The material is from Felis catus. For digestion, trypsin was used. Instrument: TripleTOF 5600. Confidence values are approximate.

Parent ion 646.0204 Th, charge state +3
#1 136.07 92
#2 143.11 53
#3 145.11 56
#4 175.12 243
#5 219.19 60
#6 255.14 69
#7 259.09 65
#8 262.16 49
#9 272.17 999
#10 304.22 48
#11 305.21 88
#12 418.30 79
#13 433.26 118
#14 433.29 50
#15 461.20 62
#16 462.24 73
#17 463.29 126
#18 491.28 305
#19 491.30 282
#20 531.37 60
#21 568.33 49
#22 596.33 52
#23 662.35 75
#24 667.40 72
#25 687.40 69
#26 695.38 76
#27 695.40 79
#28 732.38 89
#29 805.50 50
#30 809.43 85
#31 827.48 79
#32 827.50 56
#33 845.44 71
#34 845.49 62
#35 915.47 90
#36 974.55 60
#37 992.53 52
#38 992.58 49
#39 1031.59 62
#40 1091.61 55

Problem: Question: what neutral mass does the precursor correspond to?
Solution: By the relation M = (m/z − 1.00728) × 3, M is 1935.039 Da.

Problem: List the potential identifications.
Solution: [+304.2054]-QYVYGVLFSLAESR - confident, 99%

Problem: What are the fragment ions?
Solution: 136.07 immonium Y, 175.12 y1+, 262.16 y2+, 305.21 cleaved tag, 433.26 b1+, 462.24 y4+, 568.33 a2+, 596.33 b2+, 662.35 y6+, 667.40 a3+, 695.40 b3+, 809.43 y7+